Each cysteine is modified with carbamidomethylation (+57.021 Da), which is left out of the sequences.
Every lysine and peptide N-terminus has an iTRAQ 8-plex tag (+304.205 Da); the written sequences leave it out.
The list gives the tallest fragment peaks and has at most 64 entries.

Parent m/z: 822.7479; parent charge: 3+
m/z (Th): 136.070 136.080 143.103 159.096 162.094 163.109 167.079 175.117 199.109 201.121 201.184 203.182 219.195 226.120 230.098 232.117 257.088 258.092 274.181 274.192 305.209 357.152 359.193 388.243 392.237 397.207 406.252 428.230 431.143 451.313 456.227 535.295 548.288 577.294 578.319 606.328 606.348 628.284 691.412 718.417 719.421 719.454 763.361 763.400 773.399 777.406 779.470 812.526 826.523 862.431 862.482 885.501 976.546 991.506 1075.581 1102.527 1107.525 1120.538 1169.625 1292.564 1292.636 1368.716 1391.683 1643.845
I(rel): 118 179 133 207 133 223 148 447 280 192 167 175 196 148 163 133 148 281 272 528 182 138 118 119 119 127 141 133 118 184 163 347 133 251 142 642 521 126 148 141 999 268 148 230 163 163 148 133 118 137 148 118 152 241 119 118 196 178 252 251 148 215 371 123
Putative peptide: TEAIPCVVGDEEVWTSDVR (confidence 0.99)
PTMs: only the fixed ones; Monoisotopic mass: 2465.2051 Da; Share of listed intensity explained: 33%; Backbone bonds with an ion: 11 of 18; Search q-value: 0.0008; Source protein: Multifunctional fusion protein (ALDH4A1, A0ABI7YPM2); Residues: 61-79; Protein's organism: Felis catus
Ion assignments: y1 at 175.117; y2 at 274.192; cleaved tag at 305.209; int(PCVV) at 456.227; b2 at 535.295; y5 at 577.294; b3 at 606.348; b4 at 719.421; y6 at 763.361; y7 at 862.431; b7 at 1075.581; y9-H2O at 1102.527; y9 at 1120.538; y11 at 1292.564

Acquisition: Origin (species): Felis catus. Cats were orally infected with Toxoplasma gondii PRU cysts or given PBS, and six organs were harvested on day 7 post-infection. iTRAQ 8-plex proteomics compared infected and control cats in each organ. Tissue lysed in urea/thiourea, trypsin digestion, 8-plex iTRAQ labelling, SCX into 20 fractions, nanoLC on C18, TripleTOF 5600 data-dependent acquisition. Digestion of the proteins employed trypsin. MS/MS acquired on TripleTOF 5600.